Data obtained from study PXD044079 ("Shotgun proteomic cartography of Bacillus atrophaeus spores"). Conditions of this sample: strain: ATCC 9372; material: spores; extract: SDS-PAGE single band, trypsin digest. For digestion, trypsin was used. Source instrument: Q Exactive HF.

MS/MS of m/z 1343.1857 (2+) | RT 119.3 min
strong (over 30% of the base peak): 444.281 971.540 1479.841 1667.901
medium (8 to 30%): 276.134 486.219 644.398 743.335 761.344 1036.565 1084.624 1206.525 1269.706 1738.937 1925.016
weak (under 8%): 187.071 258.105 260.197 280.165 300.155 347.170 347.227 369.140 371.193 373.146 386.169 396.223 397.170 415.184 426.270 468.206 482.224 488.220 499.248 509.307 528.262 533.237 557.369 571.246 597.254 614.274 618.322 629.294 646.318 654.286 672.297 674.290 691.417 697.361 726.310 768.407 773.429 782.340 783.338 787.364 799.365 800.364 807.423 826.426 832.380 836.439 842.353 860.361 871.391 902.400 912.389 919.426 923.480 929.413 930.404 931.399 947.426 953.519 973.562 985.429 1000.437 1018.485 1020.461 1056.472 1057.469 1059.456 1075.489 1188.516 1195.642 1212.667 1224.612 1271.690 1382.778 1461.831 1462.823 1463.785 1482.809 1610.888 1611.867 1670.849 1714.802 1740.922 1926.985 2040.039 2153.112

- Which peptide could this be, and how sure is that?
  FQAGELDWAGMPLGQLPTESLPSLK
Confidence: 0.99
Also possible: none

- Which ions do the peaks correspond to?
  260.20 → y(2)
347.23 → y(3)
444.28 → y(4)
557.37 → y(5)
644.40 → y(6)
773.43 → y(7)
971.54 → y(9)
1084.62 → y(10)
1212.67 → y(11)
1269.71 → y(12)
1382.78 → y(13)
1479.84 → y(14)
1610.89 → y(15)
1667.90 → y(16)
1738.94 → y(17)
1925.02 → y(18)
2040.04 → y(19)
2153.11 → y(20)
276.13 → b(2)
347.17 → b(3)
533.24 → b(5)
646.32 → b(6)
761.34 → b(7)
947.43 → b(8)
1075.49 → b(10)
1206.53 → b(11)
1714.80 → b(16)
426.27 → y(4)-H2O
953.52 → y(9)-H2O
1195.64 → y(11)-NH3
1461.83 → y(14)-H2O
1462.82 → y(14)-NH3
629.29 → b(6)-NH3
743.34 → b(7)-H2O
929.41 → b(8)-H2O
930.40 → b(8)-NH3
1000.44 → b(9)-H2O
1057.47 → b(10)-H2O
1188.52 → b(11)-H2O
618.32 → a(6)
919.43 → a(8)
187.07 → GE internal
300.16 → GEL internal
371.19 → AGEL internal
386.17 → QAGE internal
396.22 → PLGQ internal
415.18 → GELD internal
509.31 → PLGQL internal
528.26 → PTESL internal

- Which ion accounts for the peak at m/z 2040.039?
  Ion: y(19). m/z: 2040.039. Corresponds to the last 19 residues (DWAGMPLGQLPTESLPSLK), charge 1+.

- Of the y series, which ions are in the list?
  y2, y3, y4, y5, y6, y7, y9, y10, y11, y12, y13, y14, y15, y16, y17, y18, y19 and y20.

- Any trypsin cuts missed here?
  No.